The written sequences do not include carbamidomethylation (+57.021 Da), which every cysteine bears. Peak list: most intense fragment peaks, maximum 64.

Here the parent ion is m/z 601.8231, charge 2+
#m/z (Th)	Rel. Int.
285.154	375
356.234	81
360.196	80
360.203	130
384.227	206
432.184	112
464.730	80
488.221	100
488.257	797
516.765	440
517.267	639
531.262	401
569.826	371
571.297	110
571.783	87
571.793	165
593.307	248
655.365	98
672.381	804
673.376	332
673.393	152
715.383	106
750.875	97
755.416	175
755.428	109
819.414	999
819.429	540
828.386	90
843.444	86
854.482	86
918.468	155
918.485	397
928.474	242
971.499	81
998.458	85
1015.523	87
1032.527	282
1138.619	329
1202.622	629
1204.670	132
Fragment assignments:
- y3 +QGR, 360.20
- y4 +Q, 488.26
- y6 +AL, 672.38
- y7 +M[Oxidation], 819.41
- y8 +V, 918.49
- y9 +N, 1032.53
- y9 2+, 516.77
- b3 +AVN, 285.15
- b4 +V, 384.23
- b5 +M[Oxidation], 531.26
- b7 +AL, 715.38
- b8 +Q, 843.44
- b9 +Q, 971.50
- y7-CH4SO, 755.42
- y8-CH4SO, 854.48
- parent-NH3 2+, 593.31
Peptide: AVNVM[Oxidation]ALQQGR
Certainty: 99%
Elemental formula: C49H87N17O16S; Monoisotopic mass: 1201.6237 Da; Explained intensity: 53%; Cleavages seen: 7 of 10; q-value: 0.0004; Cleavage: one end was not made by the enzyme; Residues whose order the peaks leave open: A1-V2, A6-L7, G10-R11

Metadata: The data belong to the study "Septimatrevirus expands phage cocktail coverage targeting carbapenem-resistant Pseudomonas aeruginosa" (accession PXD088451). For digestion, trypsin was used. Spectra were acquired on timsTOF HT.